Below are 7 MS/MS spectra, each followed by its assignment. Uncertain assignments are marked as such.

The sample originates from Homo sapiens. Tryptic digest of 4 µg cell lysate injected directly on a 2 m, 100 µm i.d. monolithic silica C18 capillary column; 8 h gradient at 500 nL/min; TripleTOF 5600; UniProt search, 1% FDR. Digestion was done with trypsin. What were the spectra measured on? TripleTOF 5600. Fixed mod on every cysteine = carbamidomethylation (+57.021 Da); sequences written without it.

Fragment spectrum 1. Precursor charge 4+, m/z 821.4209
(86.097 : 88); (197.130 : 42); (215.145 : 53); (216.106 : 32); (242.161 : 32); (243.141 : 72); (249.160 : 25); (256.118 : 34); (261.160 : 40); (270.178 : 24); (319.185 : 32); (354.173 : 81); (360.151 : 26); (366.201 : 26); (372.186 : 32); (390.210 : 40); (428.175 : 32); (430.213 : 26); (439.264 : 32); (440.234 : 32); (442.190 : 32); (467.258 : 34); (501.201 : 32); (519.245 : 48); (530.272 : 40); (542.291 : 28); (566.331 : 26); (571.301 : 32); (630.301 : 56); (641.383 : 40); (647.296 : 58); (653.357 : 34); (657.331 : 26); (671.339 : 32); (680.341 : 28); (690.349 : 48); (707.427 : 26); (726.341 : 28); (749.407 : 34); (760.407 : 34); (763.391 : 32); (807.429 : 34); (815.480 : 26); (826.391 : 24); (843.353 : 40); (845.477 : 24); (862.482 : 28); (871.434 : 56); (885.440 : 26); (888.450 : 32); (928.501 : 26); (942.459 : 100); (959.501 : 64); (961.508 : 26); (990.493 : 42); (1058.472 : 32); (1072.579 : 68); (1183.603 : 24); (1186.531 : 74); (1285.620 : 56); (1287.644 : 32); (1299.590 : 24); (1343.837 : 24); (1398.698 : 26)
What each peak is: 261.160 y2, 390.210 y3, 519.245 y4, 647.296 y5, 760.407 y6, 888.450 y7, 959.501 y8, 1072.579 y9, 1287.644 y11, 1285.620 y22(2+), 243.141 b2, 372.186 b3, 885.440 b15(2+), 630.301 y5-NH3, 871.434 y7-NH3, 942.459 y8-NH3, 1183.603 y10-NH3, 354.173 b3-H2O, 467.258 b4-H2O, 566.331 b5-H2O, 215.145 a2, 216.106 SQ internal, 501.201 QEEN internal, 86.097 immonium L/I
Potential peptides:
#1 ELELVEDVWRGEAQDLLSQIAQLQEENK (good)
Elemental formula: C142H228N38O51; Intensity explained: 48%; Protein's organism: Homo sapiens; Measured neutral mass: 3281.654 Da; Order taken from the database: E1-L2, L4-E6, D7-D15, S18-Q19, N27-K28

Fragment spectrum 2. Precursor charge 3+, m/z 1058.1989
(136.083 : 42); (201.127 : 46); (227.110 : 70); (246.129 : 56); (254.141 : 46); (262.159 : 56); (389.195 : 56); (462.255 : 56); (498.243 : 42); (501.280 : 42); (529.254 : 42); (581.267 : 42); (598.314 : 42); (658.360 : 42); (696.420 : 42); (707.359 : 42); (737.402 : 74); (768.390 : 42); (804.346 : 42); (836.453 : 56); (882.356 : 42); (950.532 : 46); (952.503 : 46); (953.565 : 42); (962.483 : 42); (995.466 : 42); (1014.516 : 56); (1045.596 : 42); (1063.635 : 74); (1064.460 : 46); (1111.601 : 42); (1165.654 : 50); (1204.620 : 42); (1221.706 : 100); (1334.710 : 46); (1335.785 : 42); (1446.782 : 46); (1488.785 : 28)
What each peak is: 262.159 y2, 462.255 y4, 737.402 y6, 836.453 y7, 950.532 y8, 1063.635 y9, 1221.706 y11, 1334.710 y12, 882.356 b8, 995.466 b9, 1045.596 y9-H2O, 1204.620 y11-NH3, 1446.782 y13-NH3, 389.195 b4-H2O
Potential peptides:
#1 TGTFCSLDICLAQLEELGTLNVFQTVSR (good)
Elemental formula: C137H222N36O46S2; Intensity explained: 42%; Protein's organism: Homo sapiens; Measured neutral mass: 3171.575 Da; Order taken from the database: T1-D8, C10-E16, G18-T19, F23-Q24, T25-V26, S27-R28

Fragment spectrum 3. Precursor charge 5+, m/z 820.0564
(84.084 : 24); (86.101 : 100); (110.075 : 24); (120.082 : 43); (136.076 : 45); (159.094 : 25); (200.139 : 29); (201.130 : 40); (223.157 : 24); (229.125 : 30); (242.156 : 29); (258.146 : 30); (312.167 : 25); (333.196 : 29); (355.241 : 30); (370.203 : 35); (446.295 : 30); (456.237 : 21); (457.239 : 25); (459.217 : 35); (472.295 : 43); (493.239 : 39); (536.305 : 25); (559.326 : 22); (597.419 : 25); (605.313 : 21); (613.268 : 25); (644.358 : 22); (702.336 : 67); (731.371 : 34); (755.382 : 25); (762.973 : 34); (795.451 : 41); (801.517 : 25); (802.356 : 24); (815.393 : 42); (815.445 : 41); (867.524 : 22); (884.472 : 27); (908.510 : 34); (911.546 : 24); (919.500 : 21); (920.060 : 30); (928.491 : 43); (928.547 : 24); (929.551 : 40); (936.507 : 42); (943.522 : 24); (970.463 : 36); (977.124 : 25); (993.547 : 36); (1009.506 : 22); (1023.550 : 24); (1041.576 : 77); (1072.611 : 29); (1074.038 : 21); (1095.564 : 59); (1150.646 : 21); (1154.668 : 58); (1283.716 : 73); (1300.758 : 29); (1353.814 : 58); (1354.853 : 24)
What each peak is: 333.196 y2, 928.547 y7, 1353.814 y11, 936.507 y16(2+), 993.547 y17(2+), 472.295 b4, 702.336 b6, 815.393 b7, 928.491 b8, 1041.576 b9, 1154.668 b10, 1283.716 b11, 762.973 b13(2+), 911.546 y7-NH3, 884.472 y15-NH3(2+), 456.237 b8-NH3(2+), 1023.550 b9-H2O, 355.241 LQI internal, 457.239 DDLI internal, 459.217 LTED internal, 84.084 immonium K-NH3, 159.094 immonium W
Potential peptides:
#1 KLTEDDLILLEKILSLICNSSSEKPTVQQLQILWK (good)
Elemental formula: C184H311N45O57S; Intensity explained: 40%; Protein's organism: Homo sapiens; Measured neutral mass: 4095.246 Da; Order taken from the database: K1-E4, K12-I13, L14-C18, S20-K24, P25-Q28, Q29-L33, W34-K35

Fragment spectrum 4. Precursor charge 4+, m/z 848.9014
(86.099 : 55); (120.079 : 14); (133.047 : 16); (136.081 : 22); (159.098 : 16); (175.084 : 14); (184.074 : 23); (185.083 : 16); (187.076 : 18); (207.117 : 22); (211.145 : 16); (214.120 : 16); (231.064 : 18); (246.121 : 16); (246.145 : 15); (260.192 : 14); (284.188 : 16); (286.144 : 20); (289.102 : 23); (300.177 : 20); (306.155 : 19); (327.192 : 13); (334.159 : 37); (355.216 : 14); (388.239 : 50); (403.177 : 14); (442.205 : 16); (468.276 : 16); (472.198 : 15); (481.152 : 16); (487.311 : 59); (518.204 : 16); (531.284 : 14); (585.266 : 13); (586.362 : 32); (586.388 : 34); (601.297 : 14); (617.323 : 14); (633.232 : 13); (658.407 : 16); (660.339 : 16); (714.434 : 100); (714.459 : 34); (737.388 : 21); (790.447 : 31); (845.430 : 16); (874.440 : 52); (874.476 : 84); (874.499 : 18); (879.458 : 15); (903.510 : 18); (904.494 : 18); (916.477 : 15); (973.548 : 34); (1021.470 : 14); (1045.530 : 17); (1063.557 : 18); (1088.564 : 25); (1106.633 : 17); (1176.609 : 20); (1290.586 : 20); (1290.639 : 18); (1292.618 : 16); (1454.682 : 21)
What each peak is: 388.239 y3, 487.311 y4, 586.362 y5, 714.434 y7, 874.440 y8, 973.548 y9, 1088.564 y10, 1290.586 y12, 334.159 b2, 790.447 b6, 903.510 b7, 1063.557 b8, 1176.609 b9, 1045.530 b8-H2O, 306.155 a2, 289.102 CGA internal, 86.099 immonium L/I, 120.079 immonium F, 133.047 immonium C(cam)
Potential peptides:
#1 FWLETLLCLIGESFDDYSDDVCGAVVNVR (good)
Elemental formula: C151H226N36O49S2; Intensity explained: 43%; Protein's organism: Homo sapiens; Measured neutral mass: 3391.576 Da; Order taken from the database: F1-W2, L3-L6, I10-Y17, S18-D19, G23-A24, N27-R29

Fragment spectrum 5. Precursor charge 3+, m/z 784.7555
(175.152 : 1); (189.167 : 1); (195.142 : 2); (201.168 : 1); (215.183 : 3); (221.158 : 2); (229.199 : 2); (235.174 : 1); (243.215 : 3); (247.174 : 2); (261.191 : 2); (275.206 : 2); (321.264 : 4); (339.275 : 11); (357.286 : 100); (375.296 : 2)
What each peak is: -
Potential peptides:
#1 SVVANFIVKDLLM[Oxidation]NDRSTGEK (tentative)
Measured neutral mass: 2351.245 Da

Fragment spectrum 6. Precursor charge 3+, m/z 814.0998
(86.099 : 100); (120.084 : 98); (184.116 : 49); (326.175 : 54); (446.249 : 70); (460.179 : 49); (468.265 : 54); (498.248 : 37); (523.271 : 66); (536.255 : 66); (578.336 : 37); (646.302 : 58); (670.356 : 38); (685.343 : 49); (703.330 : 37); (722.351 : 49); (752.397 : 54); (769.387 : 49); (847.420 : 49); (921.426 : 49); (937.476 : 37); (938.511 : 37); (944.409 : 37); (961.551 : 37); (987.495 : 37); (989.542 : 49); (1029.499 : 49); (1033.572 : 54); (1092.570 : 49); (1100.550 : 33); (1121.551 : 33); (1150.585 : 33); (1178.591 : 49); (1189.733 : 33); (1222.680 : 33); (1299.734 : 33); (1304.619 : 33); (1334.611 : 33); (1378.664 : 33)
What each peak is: -
Potential peptides: not identified
Measured neutral mass: 2439.278 Da

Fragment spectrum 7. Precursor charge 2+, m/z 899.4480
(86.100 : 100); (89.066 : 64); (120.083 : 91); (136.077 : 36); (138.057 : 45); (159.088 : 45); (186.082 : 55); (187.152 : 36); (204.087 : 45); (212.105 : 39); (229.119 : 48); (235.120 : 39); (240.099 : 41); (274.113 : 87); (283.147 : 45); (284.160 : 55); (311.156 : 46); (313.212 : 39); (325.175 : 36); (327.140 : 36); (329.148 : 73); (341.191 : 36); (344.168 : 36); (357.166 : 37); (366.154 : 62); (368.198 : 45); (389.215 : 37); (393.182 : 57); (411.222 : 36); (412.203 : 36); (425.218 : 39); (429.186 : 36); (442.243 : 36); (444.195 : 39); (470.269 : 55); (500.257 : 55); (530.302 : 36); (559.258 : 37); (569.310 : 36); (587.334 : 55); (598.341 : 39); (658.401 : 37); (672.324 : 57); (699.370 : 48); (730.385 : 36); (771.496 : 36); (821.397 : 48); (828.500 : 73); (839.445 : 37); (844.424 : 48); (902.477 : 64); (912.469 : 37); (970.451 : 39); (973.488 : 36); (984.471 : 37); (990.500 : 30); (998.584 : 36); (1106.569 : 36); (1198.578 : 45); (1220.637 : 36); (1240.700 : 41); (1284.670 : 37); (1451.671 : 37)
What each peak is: -
Potential peptides: no peptide assigned
Measured neutral mass: 1796.881 Da